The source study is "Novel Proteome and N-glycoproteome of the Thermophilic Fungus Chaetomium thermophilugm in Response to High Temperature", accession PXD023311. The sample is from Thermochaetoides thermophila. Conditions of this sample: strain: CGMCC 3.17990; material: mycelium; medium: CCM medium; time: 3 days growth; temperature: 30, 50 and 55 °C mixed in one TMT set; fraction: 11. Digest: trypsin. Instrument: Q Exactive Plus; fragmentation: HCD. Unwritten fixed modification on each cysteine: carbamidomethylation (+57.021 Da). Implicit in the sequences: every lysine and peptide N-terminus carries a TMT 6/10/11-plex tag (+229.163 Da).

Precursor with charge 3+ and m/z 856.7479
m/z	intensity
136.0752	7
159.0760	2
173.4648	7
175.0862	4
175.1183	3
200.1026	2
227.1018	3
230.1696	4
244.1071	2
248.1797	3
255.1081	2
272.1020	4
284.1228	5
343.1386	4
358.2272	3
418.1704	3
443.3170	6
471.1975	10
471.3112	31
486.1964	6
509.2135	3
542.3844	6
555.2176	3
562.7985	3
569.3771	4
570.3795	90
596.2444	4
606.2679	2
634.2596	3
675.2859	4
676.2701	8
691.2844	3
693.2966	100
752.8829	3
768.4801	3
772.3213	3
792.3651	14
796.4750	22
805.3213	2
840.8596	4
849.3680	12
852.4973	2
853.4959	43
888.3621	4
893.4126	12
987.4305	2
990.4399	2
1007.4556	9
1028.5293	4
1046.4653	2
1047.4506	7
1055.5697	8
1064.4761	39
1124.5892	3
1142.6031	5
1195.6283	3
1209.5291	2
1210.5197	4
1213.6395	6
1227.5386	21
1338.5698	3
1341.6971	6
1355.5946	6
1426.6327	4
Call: AGIVPEGW(+15.99)SAQYGNTVPSSCSR (confidence 0.90)
PTMs: oxidation on W8; Error: -2.3 ppm; Backbone bonds with an ion: 17 of 21; Source protein: Glucoamylase (CTHT_0002240, G0RZA2); Species: Chaetomium thermophilum; Precursor neutral mass: 2567.222 Da; Stretches of unproven order: A1-G2, P5-E6, S19-S21
Matched peaks: y6 (693.30); b4 (570.38); b7 (853.50); y10 (1064.48); b3 (471.31); b6 (796.48); y11 (1227.54); y7 (792.37); y8 (893.41); y15-H2O²⁺ (849.37); y9 (1007.46); y6-NH3 (676.27); b8 (1055.57); immonium Y (136.08); y10-NH3 (1047.45); a4 (542.38); y12 (1355.59); b10 (1213.64); b11 (1341.70); a3 (443.32); int(PEGW(+15.99)) (486.20); b9 (1142.60); int(PEG) (284.12); y11-NH3 (1210.52); y13 (1426.63); y5 (596.24); cleaved tag (230.17); y6-H2O (675.29); b2 (358.23); int(PE) (227.10); int(GW(+15.99)SA) (418.17); y1 (175.12); a6 (768.48); y12-NH3 (1338.57); y4 (509.21); b10-H2O (1195.63); b9-H2O (1124.59); y10-H2O (1046.47); y11-H2O (1209.53); y4²⁺ (255.11); int(SA) (159.08); int(AQ) (200.10)